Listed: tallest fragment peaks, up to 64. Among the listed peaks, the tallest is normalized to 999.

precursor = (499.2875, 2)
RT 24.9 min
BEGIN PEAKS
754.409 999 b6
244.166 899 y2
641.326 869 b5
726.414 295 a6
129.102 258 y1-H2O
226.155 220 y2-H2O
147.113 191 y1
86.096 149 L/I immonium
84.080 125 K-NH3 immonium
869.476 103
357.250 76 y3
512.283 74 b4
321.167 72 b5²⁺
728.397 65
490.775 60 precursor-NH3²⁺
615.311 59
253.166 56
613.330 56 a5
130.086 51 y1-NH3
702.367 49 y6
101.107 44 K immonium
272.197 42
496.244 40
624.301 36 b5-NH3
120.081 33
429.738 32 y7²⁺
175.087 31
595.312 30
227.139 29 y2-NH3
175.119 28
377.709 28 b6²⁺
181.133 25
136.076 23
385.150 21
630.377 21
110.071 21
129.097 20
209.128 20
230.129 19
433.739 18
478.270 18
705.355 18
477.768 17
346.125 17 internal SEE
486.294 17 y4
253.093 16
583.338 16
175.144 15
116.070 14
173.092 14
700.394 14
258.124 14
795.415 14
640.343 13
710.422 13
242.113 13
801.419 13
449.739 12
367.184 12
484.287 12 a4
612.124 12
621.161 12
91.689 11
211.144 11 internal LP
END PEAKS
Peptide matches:
1. [+26.0157]-LRSEELPK (prob. 90%)
Modified residues: an acetaldehyde adduct on the N-terminus
Theoretical neutral mass: 996.5604 Da
Precursor error: +0.1 ppm
Intensity explained: 83%
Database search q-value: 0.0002
Protein: Biopolymer transport protein ExbD/TolR (CLI71_07615, A0A0H5B023)
Observed mass: 996.560 Da
Order not fixed by the main ion series: S3-E4

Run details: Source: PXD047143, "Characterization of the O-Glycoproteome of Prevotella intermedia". The sample derives from Prevotella intermedia ATCC 25611 = DSM 20706. Proteolysis was carried out with trypsin. The mass spectrometer was Orbitrap Fusion Lumos.